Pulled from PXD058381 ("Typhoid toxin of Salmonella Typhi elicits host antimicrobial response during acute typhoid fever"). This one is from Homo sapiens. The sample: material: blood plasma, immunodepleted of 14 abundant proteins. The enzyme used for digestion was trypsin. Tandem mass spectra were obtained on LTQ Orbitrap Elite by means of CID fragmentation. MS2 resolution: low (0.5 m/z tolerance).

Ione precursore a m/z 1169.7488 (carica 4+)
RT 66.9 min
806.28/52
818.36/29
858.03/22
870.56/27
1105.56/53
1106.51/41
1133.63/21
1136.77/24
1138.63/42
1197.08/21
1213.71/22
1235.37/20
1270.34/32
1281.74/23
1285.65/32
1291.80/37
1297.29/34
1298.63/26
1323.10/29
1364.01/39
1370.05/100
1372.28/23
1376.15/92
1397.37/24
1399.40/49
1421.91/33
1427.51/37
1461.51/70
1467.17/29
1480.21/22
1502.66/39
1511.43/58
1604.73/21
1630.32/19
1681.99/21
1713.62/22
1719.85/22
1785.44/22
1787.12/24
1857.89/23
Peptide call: MFTTAPDQVDKEDEDFQESNKMHSM[+15.9949]NGFMYGNQPGLTMC[+57.0215]K with an M+1 precursor, long shot, 20% or MFTTAPDQVDKEDEDFQESNKM[+15.9949]HSMNGFMYGNQPGLTMC[+57.0215]K with an M+1 precursor, long shot, 20% or MFTTAPDQVDKEDEDFQESNKMHSMNGFM[+15.9949]YGNQPGLTMC[+57.0215]K with an M+1 precursor, long shot, 15%
Too few site-determining ions to place the modification firmly.
Precursor neutral mass: 4674.966 Da (M+1 peak)
Peak identities, assuming the first:
- 806.28: y7
- 1105.56: y10
- 1136.77: b29^3
- 1323.10: b34^3
- 1397.37: b24-H2O^2
- 1399.40: y12 or y36^3
- 1785.44: y30^2